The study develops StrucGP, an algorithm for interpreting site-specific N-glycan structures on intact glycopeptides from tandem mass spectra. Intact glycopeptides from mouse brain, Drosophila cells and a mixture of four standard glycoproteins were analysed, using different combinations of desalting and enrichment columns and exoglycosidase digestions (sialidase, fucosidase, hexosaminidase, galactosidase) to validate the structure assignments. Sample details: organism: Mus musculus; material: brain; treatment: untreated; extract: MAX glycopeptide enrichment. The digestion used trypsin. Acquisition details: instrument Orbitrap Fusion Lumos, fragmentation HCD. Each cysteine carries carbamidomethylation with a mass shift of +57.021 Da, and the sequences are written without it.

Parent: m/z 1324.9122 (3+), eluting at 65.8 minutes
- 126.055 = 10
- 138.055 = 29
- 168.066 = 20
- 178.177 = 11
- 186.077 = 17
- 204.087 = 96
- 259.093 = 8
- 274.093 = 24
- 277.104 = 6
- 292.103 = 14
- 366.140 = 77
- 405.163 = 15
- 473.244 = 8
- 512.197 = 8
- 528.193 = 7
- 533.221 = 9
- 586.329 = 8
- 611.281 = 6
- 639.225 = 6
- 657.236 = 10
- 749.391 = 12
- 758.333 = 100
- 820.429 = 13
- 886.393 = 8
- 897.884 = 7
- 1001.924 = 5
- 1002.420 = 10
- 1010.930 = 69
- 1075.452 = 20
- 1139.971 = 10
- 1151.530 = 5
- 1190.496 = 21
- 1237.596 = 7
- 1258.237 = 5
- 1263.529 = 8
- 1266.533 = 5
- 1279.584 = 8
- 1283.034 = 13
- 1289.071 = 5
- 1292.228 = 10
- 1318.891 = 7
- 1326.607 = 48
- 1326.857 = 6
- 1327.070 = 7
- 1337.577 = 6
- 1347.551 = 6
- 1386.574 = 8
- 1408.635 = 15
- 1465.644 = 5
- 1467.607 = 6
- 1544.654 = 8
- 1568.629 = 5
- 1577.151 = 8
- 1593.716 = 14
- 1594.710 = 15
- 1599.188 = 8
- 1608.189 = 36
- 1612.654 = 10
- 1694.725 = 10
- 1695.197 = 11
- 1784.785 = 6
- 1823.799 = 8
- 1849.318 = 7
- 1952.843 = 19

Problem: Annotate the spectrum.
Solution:
| m/z | ion |
|---|---|
| 259.093 | y2-H2O |
| 277.104 | y2 |
| 405.163 | y3 |
| 473.244 | b4 |
| 533.221 | y4 |
| 586.329 | b5 |
| 611.281 | internal PQQQE |
| 749.391 | b6 |
| 758.333 | y6 |
| 820.429 | b7 |
| 886.393 | y7 |
| 897.884 | y15++ |
| 1001.924 | y17-H2O++ |
| 1002.420 | y17-NH3++ |
| 1010.930 | y17++ |
| 1075.452 | y18++ |
| 1139.971 | y19++ |
| 1151.530 | b10 |
| 1190.496 | y20++ |
| 1266.533 | y10 |
| 1279.584 | b11 |
| 1283.034 | y22++ |
| 1318.891 | parent-H2O+++ |
| 1337.577 | y11 |
| 1347.551 | y23++ |
| 1408.635 | b12 |
| 1465.644 | b13 |
| 1467.607 | y25-NH3++ |
| 1568.629 | y27-NH3++ |
| 1577.151 | y27++ |
| 1593.716 | b14 |
| 1594.710 | b14 M+1 |
| 1599.188 | b28-H2O++ |
| 1608.189 | b28++ |
| 1612.654 | y28++ |
| 1784.785 | b31++ |
| 1823.799 | b16 |
| 1952.843 | b17 |

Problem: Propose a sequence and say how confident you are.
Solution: LMEVLYASDEQEGQTEEPEAEEQAHDQQPQQQEE
Conf.: 0.99

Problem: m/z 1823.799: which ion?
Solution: The peak at m/z 1823.799 comes from b16, that is, the first 16 residues (LMEVLYASDEQEGQTE), charge 1+.

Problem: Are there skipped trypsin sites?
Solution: No.